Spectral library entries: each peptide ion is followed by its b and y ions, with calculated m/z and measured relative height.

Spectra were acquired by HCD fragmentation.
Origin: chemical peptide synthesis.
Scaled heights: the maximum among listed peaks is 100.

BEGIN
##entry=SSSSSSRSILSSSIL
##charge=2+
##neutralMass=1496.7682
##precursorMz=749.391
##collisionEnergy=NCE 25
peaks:
mass=132.102;height=8 "y1"
mass=175.071;height=15 "b2"
mass=245.186;height=48 "y2"
mass=262.103;height=7 "b3"
mass=332.218;height=11 "y3"
mass=496.754;height=26 "b10^2"
mass=506.282;height=14 "y5"
mass=540.270;height=48 "b11^2"
mass=583.786;height=15 "b12^2"
mass=619.366;height=11 "y6"
mass=627.302;height=40 "b13^2"
mass=662.359;height=22 "y13^2"
mass=679.301;height=11 "b7"
mass=683.844;height=29 "b14^2"
mass=705.875;height=8 "y14^2"
mass=879.417;height=51 "b9"
mass=992.501;height=98 "b10"
mass=1062.615;height=9 "y10"
mass=1079.533;height=40 "b11"
mass=1166.565;height=37 "b12"
mass=1253.597;height=100 "b13"
mass=1366.681;height=12 "b14"
END

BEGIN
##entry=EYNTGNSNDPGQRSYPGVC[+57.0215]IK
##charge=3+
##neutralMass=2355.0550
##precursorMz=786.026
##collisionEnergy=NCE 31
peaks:
mass=147.113;height=3 "y1"
mass=260.197;height=4 "y2"
mass=293.113;height=6 "b2"
mass=337.189;height=3 "y6^2"
mass=407.156;height=2 "b3"
mass=420.228;height=8 "y3"
mass=508.204;height=1 "b4"
mass=519.296;height=1 "y4"
mass=540.287;height=2 "y9^2"
mass=576.317;height=1 "y5"
mass=632.827;height=2 "y11^2"
mass=673.370;height=19 "y6"
mass=681.353;height=100 "y12^2"
mass=738.867;height=3 "y13^2"
mass=795.888;height=6 "y14^2"
mass=836.433;height=1 "y7"
mass=839.404;height=13 "y15^2"
mass=896.426;height=10 "y16^2"
mass=923.466;height=1 "y8"
mass=924.937;height=31 "y17^2"
mass=975.460;height=12 "y18^2"
mass=1032.482;height=12 "y19^2"
mass=1079.567;height=1 "y9"
mass=1361.699;height=5 "y12"
END

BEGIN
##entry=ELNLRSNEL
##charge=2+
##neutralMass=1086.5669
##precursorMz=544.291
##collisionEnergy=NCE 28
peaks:
mass=132.102;height=35 "y1"
mass=243.134;height=46 "b2"
mass=261.145;height=5 "y2"
mass=357.177;height=9 "b3"
mass=375.187;height=1 "y3"
mass=414.222;height=3 "b7^2"
mass=423.227;height=2 "y7^2"
mass=462.219;height=2 "y4"
mass=478.743;height=7 "b8^2"
mass=479.769;height=2 "y8^2"
mass=618.321;height=37 "y5"
mass=626.362;height=8 "b5"
mass=713.394;height=6 "b6"
mass=731.405;height=26 "y6"
mass=827.437;height=21 "b7"
mass=845.448;height=100 "y7"
mass=956.480;height=24 "b8"
mass=958.532;height=5 "y8"
END

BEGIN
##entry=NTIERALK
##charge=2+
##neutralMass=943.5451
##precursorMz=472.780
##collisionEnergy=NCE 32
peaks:
mass=147.113;height=33 "y1"
mass=216.098;height=33 "b2"
mass=244.171;height=1 "y4^2"
mass=260.197;height=6 "y2"
mass=307.666;height=2 "b5^2"
mass=308.692;height=1 "y5^2"
mass=329.182;height=5 "b3"
mass=331.234;height=3 "y3"
mass=343.185;height=3 "b6^2"
mass=365.235;height=14 "y6^2"
mass=399.727;height=2 "b7^2"
mass=415.758;height=40 "y7^2"
mass=458.225;height=1 "b4"
mass=487.335;height=15 "y4"
mass=614.326;height=7 "b5"
mass=616.378;height=67 "y5"
mass=685.363;height=17 "b6"
mass=729.462;height=100 "y6"
mass=798.447;height=25 "b7"
mass=830.509;height=16 "y7"
END

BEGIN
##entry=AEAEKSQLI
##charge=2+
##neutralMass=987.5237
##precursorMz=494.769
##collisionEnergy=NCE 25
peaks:
mass=132.102;height=33 "y1"
mass=201.087;height=77 "b2"
mass=245.186;height=15 "y2"
mass=272.124;height=10 "b3"
mass=372.680;height=9 "b7^2"
mass=394.729;height=5 "y7^2"
mass=401.167;height=5 "b4"
mass=429.222;height=7 "b8^2"
mass=459.251;height=2 "y8^2"
mass=460.277;height=2 "y4"
mass=529.262;height=2 "b5"
mass=588.372;height=11 "y5"
mass=717.414;height=16 "y6"
mass=744.352;height=41 "b7"
mass=788.451;height=100 "y7"
mass=857.436;height=37 "b8"
mass=917.494;height=2 "y8"
END

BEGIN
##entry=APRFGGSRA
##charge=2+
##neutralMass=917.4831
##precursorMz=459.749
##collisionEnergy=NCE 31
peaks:
mass=169.097;height=2 "b2"
mass=325.198;height=3 "b3"
mass=375.704;height=3 "y7^2"
mass=415.225;height=7 "b8^2"
mass=424.230;height=100 "y8^2"
mass=447.231;height=6 "y5"
mass=586.310;height=3 "b6"
mass=594.299;height=19 "y6"
mass=673.342;height=4 "b7"
END

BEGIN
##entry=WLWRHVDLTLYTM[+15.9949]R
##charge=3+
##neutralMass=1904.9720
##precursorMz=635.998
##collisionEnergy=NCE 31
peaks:
mass=175.119;height=21 "y1"
mass=212.105;height=3 "y3^2"
mass=293.636;height=4 "y4^2"
mass=300.171;height=23 "b2"
mass=390.209;height=21 "b5^2"
mass=423.202;height=20 "y3"
mass=439.743;height=16 "b6^2"
mass=497.256;height=100 "b7^2"
mass=553.798;height=36 "b8^2"
mass=586.265;height=76 "y4"
mass=604.322;height=32 "b9^2"
mass=660.864;height=4 "b10^2"
mass=699.349;height=42 "y5"
mass=779.410;height=37 "b5"
mass=800.397;height=40 "y6"
mass=803.912;height=59 "y12^2"
mass=860.454;height=13 "y13^2"
mass=913.481;height=23 "y7"
mass=993.505;height=19 "b7"
mass=1028.508;height=20 "y8"
mass=1106.589;height=4 "b8"
END

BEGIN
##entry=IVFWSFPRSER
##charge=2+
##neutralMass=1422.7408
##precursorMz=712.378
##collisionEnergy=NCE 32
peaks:
mass=175.119;height=85 "y1"
mass=213.160;height=98 "b2"
mass=304.162;height=5 "y2"
mass=322.677;height=8 "y5^2"
mass=360.228;height=33 "b3"
mass=391.194;height=14 "y3"
mass=396.212;height=9 "y6^2"
mass=439.728;height=7 "y7^2"
mass=532.767;height=22 "y8^2"
mass=546.307;height=5 "b4"
mass=606.301;height=100 "y9^2"
mass=633.340;height=4 "b5"
mass=644.347;height=19 "y5"
mass=655.836;height=51 "y10^2"
mass=791.416;height=11 "y6"
mass=878.448;height=30 "y7"
mass=1033.562;height=6 "b8"
mass=1064.527;height=20 "y8"
mass=1120.594;height=3 "b9"
mass=1211.596;height=22 "y9"
mass=1249.636;height=38 "b10"
END

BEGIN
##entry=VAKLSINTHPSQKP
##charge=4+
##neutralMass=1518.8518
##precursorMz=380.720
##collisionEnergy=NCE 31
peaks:
mass=116.071;height=100 "y1"
mass=171.113;height=8 "b2"
mass=244.166;height=13 "y2"
mass=278.658;height=19 "y5^2"
mass=347.188;height=5 "y6^2"
mass=412.292;height=6 "b4"
mass=450.589;height=4 "y12^3"
mass=454.733;height=8 "y8^2"
mass=459.256;height=15 "y4"
mass=474.268;height=3 "y13^3"
mass=499.324;height=8 "b5"
mass=511.275;height=6 "y9^2"
mass=531.309;height=2 "b10^2"
mass=554.791;height=13 "y10^2"
mass=556.309;height=32 "y5"
mass=611.333;height=12 "y11^2"
mass=693.368;height=5 "y6"
mass=794.416;height=9 "y7"
mass=908.458;height=9 "y8"
mass=1021.543;height=2 "y9"
mass=1108.575;height=3 "y10"
END

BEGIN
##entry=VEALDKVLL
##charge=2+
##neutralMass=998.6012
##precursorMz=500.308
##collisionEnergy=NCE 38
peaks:
mass=132.102;height=26 "y1"
mass=229.118;height=100 "b2"
mass=245.186;height=16 "y2"
mass=300.155;height=41 "b3"
mass=413.239;height=4 "b4"
mass=472.349;height=10 "y4"
mass=587.376;height=15 "y5"
mass=656.361;height=27 "b6"
mass=700.460;height=5 "y6"
mass=755.430;height=12 "b7"
mass=771.497;height=8 "y7"
mass=868.514;height=2 "b8"
mass=900.540;height=3 "y8"
END

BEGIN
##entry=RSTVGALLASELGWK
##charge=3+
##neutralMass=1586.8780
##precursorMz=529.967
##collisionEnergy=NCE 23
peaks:
mass=147.113;height=4 "y1"
mass=244.140;height=1 "b2"
mass=286.661;height=9 "b6^2"
mass=333.192;height=4 "y2"
mass=343.203;height=27 "b7^2"
mass=360.190;height=1 "y6^2"
mass=390.214;height=10 "y3"
mass=395.708;height=7 "y7^2"
mass=399.745;height=34 "b8^2"
mass=435.264;height=15 "b9^2"
mass=444.257;height=1 "b4"
mass=452.250;height=13 "y8^2"
mass=478.780;height=3 "b10^2"
mass=501.278;height=7 "b5"
mass=503.298;height=8 "y4"
mass=508.792;height=3 "y9^2"
mass=543.301;height=2 "b11^2"
mass=544.311;height=1 "y10^2"
mass=572.315;height=54 "b6"
mass=628.354;height=1 "b13^2"
mass=632.340;height=10 "y5"
mass=685.399;height=100 "b7"
mass=719.372;height=55 "y6"
mass=790.409;height=82 "y7"
mass=798.483;height=16 "b8"
mass=869.520;height=2 "b9"
mass=903.493;height=25 "y8"
mass=1016.578;height=2 "y9"
mass=1085.595;height=2 "b11"
END

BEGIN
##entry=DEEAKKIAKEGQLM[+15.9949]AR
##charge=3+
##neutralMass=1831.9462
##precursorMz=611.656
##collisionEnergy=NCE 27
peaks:
mass=175.119;height=100 "y1"
mass=245.077;height=79 "b2"
mass=374.119;height=47 "b3"
mass=445.157;height=22 "b4"
mass=474.750;height=36 "y8^2"
mass=506.276;height=47 "y4"
mass=507.285;height=47 "b9^2"
mass=510.269;height=53 "y9^2"
mass=566.811;height=20 "y10^2"
mass=571.806;height=81 "b10^2"
mass=600.317;height=54 "b11^2"
mass=630.858;height=75 "y11^2"
mass=664.346;height=20 "b12^2"
mass=691.356;height=50 "y6"
mass=694.906;height=29 "y12^2"
mass=730.424;height=51 "y13^2"
mass=794.946;height=45 "y14^2"
mass=820.398;height=84 "y7"
END

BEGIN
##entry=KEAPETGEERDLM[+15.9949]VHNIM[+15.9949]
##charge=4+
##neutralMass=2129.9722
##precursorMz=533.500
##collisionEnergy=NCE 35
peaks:
mass=166.053;height=100 "y1"
mass=258.145;height=6 "b2"
mass=278.142;height=1 "b5^2"
mass=279.137;height=8 "y2"
mass=329.182;height=26 "b3"
mass=393.180;height=3 "y3"
mass=426.235;height=11 "b4"
mass=530.239;height=4 "y4"
mass=555.277;height=15 "b5"
mass=580.274;height=7 "b15^3"
mass=618.288;height=9 "b16^3"
mass=621.784;height=3 "b11^2"
mass=629.308;height=3 "y5"
mass=645.302;height=4 "y10^2"
mass=656.325;height=4 "b6"
mass=678.326;height=5 "b12^2"
mass=738.334;height=6 "y12^2"
mass=751.843;height=2 "b13^2"
mass=788.858;height=2 "y13^2"
mass=801.377;height=2 "b14^2"
END